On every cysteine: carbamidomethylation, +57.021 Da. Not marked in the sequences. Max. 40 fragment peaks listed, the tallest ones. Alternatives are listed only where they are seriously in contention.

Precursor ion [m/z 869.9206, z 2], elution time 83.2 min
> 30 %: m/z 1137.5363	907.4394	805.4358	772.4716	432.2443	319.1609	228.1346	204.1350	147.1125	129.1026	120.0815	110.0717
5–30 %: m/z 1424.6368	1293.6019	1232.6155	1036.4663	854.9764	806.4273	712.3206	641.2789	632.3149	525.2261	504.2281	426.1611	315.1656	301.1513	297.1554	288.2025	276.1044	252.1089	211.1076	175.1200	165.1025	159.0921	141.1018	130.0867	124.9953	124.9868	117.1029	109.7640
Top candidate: VQSMGVTEPTTGSDTTK
Probability correct: 90%
Other contenders: nothing close
Modifications: none; Calculated mass: 1737.8091 Da; Mass error: +10.1 ppm; Protein: Acyl-CoA dehydrogenase (L490_0365, A0ABR4R778); Protein positions: 120-136; Order not shown by the fragments: V1-Q2, G5-V6, P9-T16
Identified fragments:
* 147.1125 = y1
* 907.4394 = y9
* 1036.4663 = y10
* 1137.5363 = y11
* 1293.6019 = y13
* 1424.6368 = y14
* 228.1346 = b2
* 315.1656 = b3
* 129.1026 = y1-H2O
* 130.0867 = y1-NH3
* 211.1076 = b2-NH3
* 297.1554 = b3-H2O

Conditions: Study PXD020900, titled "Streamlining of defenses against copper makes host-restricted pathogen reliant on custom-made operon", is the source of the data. Source organism: Bordetella bronchiseptica. Sample conditions: material: cells; medium: Stainer-Scholte medium. Enzyme: trypsin. Mass spectrometer used: Q Exactive.